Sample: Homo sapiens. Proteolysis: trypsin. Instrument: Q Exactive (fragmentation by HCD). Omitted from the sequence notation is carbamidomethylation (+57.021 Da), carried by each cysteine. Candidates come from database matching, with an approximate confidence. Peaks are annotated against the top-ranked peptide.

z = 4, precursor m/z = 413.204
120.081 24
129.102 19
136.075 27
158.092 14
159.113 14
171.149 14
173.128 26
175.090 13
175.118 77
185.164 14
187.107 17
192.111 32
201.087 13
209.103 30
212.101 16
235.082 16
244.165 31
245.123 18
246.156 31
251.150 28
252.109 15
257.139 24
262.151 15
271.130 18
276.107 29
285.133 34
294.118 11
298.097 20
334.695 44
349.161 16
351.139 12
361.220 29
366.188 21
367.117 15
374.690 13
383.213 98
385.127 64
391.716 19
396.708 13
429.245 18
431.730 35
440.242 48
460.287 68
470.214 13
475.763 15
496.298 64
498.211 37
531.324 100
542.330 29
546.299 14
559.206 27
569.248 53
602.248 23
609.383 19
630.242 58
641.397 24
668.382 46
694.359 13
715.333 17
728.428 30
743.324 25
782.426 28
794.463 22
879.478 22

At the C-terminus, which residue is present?
R (arginine).

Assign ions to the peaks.
  158.092 y1-17
  159.113 int VS-28
  175.118 y1
  187.107 int VS
  209.103 int HA
  212.101 int PN
  245.123 y2-17
  251.150 int HL
  252.109 int NH
  262.151 y2
  298.097 int CH
  334.695 y6^2+
  349.161 int PNH
  361.220 y3
  367.117 b3-18
  385.127 b3
  391.716 y7^2+
  431.730 y8-17^2+
  440.242 y8^2+
  460.287 y4
  470.214 a4
  475.763 y9^2+
  498.211 b4
  531.324 y5
  569.248 b5
  668.382 y6
  782.426 y7
  879.478 y8

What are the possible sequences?
SCHLAMAPNHAVVSR, probability 99%

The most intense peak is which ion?
The ion observed at m/z 531.324 is y5. It represents the last 5 residues (AVVSR), charge 1+.

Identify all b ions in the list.
b3, b4 and b5.

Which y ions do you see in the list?
y1, y2, y3, y4, y5, y6, y7, y8 and y9.